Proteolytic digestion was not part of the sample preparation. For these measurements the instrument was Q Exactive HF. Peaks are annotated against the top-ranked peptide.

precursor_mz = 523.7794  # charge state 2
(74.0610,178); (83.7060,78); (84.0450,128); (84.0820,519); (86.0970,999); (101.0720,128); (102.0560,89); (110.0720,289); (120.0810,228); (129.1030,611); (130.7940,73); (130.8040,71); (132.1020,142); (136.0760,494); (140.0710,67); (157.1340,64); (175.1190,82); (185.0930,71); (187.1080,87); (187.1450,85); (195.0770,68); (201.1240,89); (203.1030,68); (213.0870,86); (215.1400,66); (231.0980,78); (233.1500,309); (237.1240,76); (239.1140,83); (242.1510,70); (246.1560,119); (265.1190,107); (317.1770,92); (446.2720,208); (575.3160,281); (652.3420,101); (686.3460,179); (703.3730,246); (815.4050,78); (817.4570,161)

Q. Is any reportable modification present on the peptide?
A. No, there is none to report.

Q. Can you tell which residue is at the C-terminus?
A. Residue: arginine (R).

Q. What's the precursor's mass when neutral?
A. Mass (neutral) 1045.544 Da, computed as (m/z − 1.00728) × 2.

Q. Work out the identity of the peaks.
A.
y1	175.1190
y2	246.1560
y4	446.2720
y5	575.3160
y6	703.3730
b2	231.0980
y6-NH3	686.3460
b2-H2O	213.0870
a1	102.0560
a2	203.1030
Imm-T	74.0610
Imm-E-H2O	84.0450
Imm-L/I	86.0970
Imm-Q	101.0720

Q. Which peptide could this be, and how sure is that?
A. ETLQESLAR (0.99)

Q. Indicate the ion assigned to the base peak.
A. The peak at m/z 86.0970 is the ion Imm-L/I, which here means the immonium ion of leucine or isoleucine.

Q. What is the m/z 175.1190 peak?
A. It is y1 at m/z 175.1190: the last residue (R), charge 1+.

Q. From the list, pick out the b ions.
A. b2.

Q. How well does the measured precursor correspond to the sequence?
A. theoretical_mz=523.7775; error=+3.7 ppm.